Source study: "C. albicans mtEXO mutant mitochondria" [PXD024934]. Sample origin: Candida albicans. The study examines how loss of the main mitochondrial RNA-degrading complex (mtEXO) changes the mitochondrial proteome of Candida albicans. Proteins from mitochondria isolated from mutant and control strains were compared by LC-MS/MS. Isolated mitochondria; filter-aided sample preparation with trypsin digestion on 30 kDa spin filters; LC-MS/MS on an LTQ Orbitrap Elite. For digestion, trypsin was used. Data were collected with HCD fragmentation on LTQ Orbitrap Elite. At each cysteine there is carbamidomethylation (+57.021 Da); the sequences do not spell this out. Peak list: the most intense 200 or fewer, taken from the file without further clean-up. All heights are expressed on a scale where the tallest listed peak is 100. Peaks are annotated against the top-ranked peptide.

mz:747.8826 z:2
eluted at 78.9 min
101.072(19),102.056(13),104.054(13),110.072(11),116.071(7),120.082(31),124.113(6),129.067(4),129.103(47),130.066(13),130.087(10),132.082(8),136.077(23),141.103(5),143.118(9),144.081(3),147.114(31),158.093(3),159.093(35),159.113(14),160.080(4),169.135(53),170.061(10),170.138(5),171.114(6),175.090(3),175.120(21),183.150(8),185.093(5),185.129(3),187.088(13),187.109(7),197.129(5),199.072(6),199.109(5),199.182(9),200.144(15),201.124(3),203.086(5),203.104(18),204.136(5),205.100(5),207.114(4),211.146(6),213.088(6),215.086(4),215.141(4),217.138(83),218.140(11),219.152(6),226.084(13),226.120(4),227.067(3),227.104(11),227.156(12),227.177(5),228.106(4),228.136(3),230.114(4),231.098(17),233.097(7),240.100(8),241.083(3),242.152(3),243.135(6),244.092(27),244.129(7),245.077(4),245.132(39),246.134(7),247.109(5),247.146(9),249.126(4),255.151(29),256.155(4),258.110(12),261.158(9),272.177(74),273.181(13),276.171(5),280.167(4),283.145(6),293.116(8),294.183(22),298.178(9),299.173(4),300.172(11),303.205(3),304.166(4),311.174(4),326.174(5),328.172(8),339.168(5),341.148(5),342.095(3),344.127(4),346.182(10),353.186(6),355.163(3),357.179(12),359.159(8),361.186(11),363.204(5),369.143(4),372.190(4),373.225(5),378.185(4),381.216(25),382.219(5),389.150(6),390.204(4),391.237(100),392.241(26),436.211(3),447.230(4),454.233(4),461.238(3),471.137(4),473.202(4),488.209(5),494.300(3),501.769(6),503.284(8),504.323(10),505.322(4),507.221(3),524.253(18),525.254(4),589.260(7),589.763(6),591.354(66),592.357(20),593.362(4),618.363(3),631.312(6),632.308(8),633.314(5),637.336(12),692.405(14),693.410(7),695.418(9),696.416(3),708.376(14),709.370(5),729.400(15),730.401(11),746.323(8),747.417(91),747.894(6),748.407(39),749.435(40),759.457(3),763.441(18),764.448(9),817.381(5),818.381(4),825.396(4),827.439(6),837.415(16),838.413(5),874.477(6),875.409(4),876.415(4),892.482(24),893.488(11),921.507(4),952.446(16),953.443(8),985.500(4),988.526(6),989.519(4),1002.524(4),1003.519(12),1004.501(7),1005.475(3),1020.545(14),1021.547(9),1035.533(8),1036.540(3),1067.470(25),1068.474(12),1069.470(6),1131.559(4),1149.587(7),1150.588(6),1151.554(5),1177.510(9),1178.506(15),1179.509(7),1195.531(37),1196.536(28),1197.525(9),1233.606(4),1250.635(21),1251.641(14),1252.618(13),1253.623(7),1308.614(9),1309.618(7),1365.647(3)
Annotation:
147.114: y1 +K
294.183: y2 +F
381.216: y3 +S
494.300: y4 +L
591.354: y5 +P
692.405: y6 +T
763.441: y7 +A
892.482: y8 +E
1020.545: y9 +Q
1149.587: y10 +E
1250.635: y11 +T
245.132: b2 +IM
346.182: b3 +T
129.103: y1-H2O
130.087: y1-NH3
276.171: y2-H2O
363.204: y3-H2O
874.477: y8-H2O
1002.524: y9-H2O
1003.519: y9-NH3
501.769: y9-H2O^2+
1233.606: y11-NH3
328.172: b3-H2O
217.138: a2
280.167: int PLS-H2O
298.178: int PLS
341.148: int TEQ-H2O
359.159: int TEQ
101.072: Imm-Q
102.056: Imm-E
104.054: Imm-M
120.082: Imm-F
218.140: a2 M+1
246.134: b2 M+1
382.219: y3 M+1
592.357: y5 M+1
593.362: y5 M+2
693.410: y6 M+1
764.448: y7 M+1
893.488: y8 M+1
1021.547: y9 M+1
1150.588: y10 M+1
1251.641: y11 M+1
Proposed sequence: IMTEQEATPLSFK
Assignment confidence: 99%
PTMs: none
Elemental formula: C66H107N15O22S
Monoisotopic mass: 1493.7436 Da
Precursor mass error: +4.7 ppm
Explained intensity: 30%
Bond coverage: 11 of 12
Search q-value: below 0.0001
Apparently also in the isolation window: WIQDDEALYGER (2+, m/z 747.85): y1 175.120, b2 300.172, y2 304.166, y3 361.186, y4 524.253, y5 637.336, y6 708.376, y7 837.415, y8 952.446, y9 1067.470, y10 1195.531, y11 1308.614